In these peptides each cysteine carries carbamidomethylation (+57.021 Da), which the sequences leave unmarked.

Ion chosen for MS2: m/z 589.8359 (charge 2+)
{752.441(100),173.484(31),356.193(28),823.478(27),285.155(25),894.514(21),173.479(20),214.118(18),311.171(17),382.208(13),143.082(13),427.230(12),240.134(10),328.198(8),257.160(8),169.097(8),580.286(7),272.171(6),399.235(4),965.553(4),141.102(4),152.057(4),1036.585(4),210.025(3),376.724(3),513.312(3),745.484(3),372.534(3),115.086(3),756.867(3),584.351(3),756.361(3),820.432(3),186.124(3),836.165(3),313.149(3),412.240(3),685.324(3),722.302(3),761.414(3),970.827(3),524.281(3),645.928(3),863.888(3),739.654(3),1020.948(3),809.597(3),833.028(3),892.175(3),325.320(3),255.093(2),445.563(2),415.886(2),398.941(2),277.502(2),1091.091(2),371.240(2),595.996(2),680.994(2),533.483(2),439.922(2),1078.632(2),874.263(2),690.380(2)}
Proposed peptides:
1. AAAAAAPAAAAVPR [99%]
Molecular formula: C51H87N17O15
Share of listed intensity explained: 71%
Backbone bonds with an ion: 10 of 13
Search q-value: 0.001
Neutral mass: 1177.657 Da
Termini: one end was not made by the enzyme
Peak assignments:
* 272.171 = y2
* 371.240 = y3
* 513.312 = y5
* 584.351 = y6
* 328.198 = y7++
* 752.441 = y8
* 376.724 = y8++
* 823.478 = y9
* 412.240 = y9++
* 894.514 = y10
* 965.553 = y11
* 1036.585 = y12
* 143.082 = b2
* 214.118 = b3
* 285.155 = b4
* 356.193 = b5
* 427.230 = b6
* 524.281 = b7
* 115.086 = a2
* 186.124 = a3
* 257.160 = a4
* 399.235 = a6
* 141.102 = internal AP-CO
* 169.097 = internal AP
* 240.134 = internal AAP
* 311.171 = internal AAAP
* 382.208 = internal PAAAA

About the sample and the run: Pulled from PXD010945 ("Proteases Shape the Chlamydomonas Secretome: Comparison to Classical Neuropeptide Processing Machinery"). The sample material stems from Chlamydomonas reinhardtii. Experimental condition: material: soluble secretome of mating gametes; extract: SDS-PAGE gel slice, tryptic digest. Protein cleavage by trypsin. The spectra come from Orbitrap Fusion, and fragmentation was by HCD.